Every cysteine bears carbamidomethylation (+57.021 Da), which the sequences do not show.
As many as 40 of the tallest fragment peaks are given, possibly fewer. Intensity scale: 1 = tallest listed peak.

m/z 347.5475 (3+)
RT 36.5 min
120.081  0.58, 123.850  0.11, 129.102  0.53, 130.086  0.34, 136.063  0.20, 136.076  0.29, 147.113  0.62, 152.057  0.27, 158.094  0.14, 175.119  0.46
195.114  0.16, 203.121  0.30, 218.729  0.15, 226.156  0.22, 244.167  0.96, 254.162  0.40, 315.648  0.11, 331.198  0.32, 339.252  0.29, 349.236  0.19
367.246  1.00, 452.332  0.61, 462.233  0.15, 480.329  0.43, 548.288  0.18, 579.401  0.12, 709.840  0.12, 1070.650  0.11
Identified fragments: 147.113 (y1) | 244.167 (y2) | 331.198 (y3) | 462.233 (y4) | 254.162 (b2) | 367.246 (b3) | 480.329 (b4) | 579.401 (b5) | 129.102 (y1-H2O) | 130.086 (y1-NH3) | 226.156 (y2-H2O) | 349.236 (b3-H2O) | 175.119 (b3-H2O²⁺) | 339.252 (a3) | 452.332 (a4)
Sequences that fit:
1. RPLIVMSPK: very strong, 99%
Mods: none
Elemental formula: C47H85N13O11S
Theoretical neutral mass: 1039.6212 Da
Mass error: -0.5 ppm
Share of listed intensity explained: 71%
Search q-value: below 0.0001
Protein's organism: Proteus mirabilis
Neutral mass: 1039.621 Da
Order taken from the database: R1-P2

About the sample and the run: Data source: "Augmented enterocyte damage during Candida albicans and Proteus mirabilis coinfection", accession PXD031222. Species in the dataset: Candida albicans and Proteus mirabilis HI4320. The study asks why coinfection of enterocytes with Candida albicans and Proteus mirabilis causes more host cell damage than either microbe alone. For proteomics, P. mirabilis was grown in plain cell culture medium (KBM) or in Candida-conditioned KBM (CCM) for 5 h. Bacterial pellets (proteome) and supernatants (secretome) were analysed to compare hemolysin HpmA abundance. Recorded for this sample: strain: HI4320; medium: KBM cell culture medium; treatment: none (unconditioned medium); time: 5 h. Cleavage enzyme: trypsin. Acquired on Q Exactive HF.